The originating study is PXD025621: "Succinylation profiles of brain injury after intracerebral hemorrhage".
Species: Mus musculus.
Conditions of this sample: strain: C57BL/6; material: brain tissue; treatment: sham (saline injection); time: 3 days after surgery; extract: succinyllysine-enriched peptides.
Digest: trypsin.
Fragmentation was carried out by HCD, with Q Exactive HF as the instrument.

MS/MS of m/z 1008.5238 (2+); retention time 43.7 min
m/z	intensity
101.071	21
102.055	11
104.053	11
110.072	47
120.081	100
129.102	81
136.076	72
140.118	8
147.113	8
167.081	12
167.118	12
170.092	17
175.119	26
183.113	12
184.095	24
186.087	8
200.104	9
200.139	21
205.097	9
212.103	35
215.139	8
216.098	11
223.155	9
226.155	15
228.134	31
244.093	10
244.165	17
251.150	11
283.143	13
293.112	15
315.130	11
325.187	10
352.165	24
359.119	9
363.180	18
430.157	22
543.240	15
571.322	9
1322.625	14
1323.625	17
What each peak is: 175.12 [y1] | 359.12 [b4] | 430.16 [b5] | 543.24 [b6] | 101.07 [Q immonium] | 104.05 [M immonium]
Best hit: DDGAAILVAVSNM[Oxidation]VQK[Succinyl]IR
Confidence: low